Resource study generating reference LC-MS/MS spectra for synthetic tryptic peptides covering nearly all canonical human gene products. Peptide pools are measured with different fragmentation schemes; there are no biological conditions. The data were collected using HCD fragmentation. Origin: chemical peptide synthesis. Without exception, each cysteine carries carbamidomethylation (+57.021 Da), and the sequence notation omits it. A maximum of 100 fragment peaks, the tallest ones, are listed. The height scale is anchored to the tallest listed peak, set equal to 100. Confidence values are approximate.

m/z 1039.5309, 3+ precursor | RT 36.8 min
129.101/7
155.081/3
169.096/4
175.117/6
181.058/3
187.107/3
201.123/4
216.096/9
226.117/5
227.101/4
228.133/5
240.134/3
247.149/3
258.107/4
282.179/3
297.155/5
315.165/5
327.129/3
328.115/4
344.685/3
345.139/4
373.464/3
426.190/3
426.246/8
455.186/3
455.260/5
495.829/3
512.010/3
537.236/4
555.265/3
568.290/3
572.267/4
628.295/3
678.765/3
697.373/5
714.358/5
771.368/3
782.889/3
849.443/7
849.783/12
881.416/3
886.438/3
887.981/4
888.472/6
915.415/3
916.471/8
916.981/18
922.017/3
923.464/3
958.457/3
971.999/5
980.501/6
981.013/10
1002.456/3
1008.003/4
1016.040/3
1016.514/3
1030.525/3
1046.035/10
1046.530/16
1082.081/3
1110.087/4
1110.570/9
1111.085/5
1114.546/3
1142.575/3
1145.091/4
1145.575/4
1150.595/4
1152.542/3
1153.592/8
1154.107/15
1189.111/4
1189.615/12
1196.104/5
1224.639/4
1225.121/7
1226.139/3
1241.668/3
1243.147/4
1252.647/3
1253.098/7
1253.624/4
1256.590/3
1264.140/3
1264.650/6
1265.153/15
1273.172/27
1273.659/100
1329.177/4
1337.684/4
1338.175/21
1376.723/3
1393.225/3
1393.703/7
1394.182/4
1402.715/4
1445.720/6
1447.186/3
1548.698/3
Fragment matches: y(1)+ 175.117, y(4)+ 426.246, y(12)++ 697.373, y(16)++ 887.981, y(17)++ 916.471, y(18)++ 980.501, y(19)++ 1046.035, y(20)++ 1110.087, y(21)++ 1153.592, y(22)++ 1189.111, y(23)++ 1224.639, y(24)++ 1273.172, y(25)++ 1337.684, b(3)+ 228.133, b(4)+ 315.165, b(6)+ 572.267, y(10)-NH3+ 1150.595, y(12)-NH3+ 1376.723, y(18)-NH3++ 971.999, y(21)-NH3++ 1145.091, y(24)-H2O++ 1264.140, y(24)-NH3++ 1264.650, y(25)-NH3++ 1329.177, y(26)-NH3++ 1393.225, b(4)-H2O+ 297.155, b(10)-NH3+ 881.416, internal PAA 240.134, internal SQE-H2O 327.129, internal SQE 345.139, internal NPEN 455.186, internal PAASK 455.260, y(19)++ 13C 1046.530, y(24)-NH3++ 13C 1265.153
Best match: AGVSQEPAASKMQGPLGNPENMVQLRPGPR (firm)
Mods: none
Formula: C131H218N42O42S2
Monoisotopic mass: 3115.5655 Da
Precursor mass error: +1.7 ppm
Cleavages seen: 15 of 29
Precursor neutral mass: 3115.571 Da
Order not shown by the fragments: A1-V3, P15-N18, P19-R26, P27-P29